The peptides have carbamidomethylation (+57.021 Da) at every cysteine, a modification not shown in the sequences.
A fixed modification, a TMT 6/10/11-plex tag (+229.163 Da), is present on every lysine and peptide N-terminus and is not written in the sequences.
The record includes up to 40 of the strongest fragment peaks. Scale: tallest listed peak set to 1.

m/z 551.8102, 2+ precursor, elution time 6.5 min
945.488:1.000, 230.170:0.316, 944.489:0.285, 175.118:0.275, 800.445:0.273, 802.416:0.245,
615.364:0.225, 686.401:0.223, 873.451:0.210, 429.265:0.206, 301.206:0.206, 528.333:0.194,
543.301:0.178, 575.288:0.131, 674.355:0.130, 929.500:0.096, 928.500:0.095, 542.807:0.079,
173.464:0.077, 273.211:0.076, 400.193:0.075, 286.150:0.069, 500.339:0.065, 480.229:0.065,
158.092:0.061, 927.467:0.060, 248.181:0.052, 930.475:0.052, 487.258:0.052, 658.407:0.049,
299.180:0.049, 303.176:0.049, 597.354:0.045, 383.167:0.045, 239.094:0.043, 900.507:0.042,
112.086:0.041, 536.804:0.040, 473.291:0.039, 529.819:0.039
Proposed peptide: AQVSANQR (prob. 99%)
PTMs: only the fixed ones
Monoisotopic mass: 1101.6094 Da
Error: -3.2 ppm
Intensity explained: 62%
Backbone bonds with an ion: 7 of 7
Organism: Chaetomium thermophilum
Labelled peaks: immonium R-NH3 = 112.086 | y1-NH3 = 158.092 | y1 = 175.118 | whole tag = 230.170 | a1 = 273.211 | y2-NH3 = 286.150 | b1 = 301.206 | y2 = 303.176 | y3-NH3 = 400.193 | b2 = 429.265 | a3 = 500.339 | b3 = 528.333 | p-H2O(2+) = 542.807 | p-NH3(2+) = 543.301 | y5 = 575.288 | b4-H2O = 597.354 | b4 = 615.364 | a5 = 658.407 | y6 = 674.355 | b5 = 686.401 | b6 = 800.445 | y7 = 802.416 | a7 = 900.507 | b7 = 928.500 | b7 M+1 = 929.500

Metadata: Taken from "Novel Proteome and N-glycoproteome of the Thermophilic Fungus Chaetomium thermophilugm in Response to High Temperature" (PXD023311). The sample material stems from Thermochaetoides thermophila. Experimental condition: strain: CGMCC 3.17990; material: mycelium; medium: CCM medium; time: 3 days growth; temperature: 30, 50 and 55 °C mixed in one TMT set; fraction: 6. The protease used was trypsin. The measurements used Q Exactive Plus as the mass spectrometer and HCD for fragmentation.